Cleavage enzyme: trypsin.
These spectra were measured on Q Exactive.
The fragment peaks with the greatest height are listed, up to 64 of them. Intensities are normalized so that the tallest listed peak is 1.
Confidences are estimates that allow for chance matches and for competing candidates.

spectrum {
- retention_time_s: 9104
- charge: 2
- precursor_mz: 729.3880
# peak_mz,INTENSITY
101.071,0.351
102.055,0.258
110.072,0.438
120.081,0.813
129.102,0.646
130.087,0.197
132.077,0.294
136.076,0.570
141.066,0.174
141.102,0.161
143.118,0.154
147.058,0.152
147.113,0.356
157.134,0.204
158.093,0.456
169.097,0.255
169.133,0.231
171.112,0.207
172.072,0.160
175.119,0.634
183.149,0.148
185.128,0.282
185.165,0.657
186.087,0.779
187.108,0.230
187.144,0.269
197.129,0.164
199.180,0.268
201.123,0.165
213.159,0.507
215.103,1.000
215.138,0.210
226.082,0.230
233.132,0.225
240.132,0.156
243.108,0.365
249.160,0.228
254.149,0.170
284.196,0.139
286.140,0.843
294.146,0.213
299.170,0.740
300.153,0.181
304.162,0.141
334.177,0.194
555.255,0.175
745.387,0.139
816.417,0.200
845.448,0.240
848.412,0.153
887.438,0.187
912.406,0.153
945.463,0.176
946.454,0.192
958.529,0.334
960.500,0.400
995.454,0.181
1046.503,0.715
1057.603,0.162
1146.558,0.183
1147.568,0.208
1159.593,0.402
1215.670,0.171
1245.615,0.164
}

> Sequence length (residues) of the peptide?
Its length is 13 residues.

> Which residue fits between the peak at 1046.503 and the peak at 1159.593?
Here the gap is 113.090, a match for leucine or isoleucine (L/I) with its residue mass of 113.084.

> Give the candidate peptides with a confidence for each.
NALLTEAIAQEER (confidence 0.90)

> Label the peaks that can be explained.
ion	m/z
imm(Q)	101.07
imm(E)	102.06
a2	158.09
y1	175.12
b2	186.09
b3	299.17
y2	304.16
y6	745.39
y7	816.42
y8	945.46
y9	1046.50
y10	1159.59

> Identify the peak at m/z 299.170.
That peak, m/z 299.170, is b3: the first 3 residues (NAL), charge 1+.

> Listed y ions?
y1, y2, y6, y7, y8, y9 and y10.

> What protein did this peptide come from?
Transcription termination/antitermination protein NusA (nusA, A0ABR4RBE2), residues 414 to 426.

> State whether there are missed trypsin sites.
None were missed.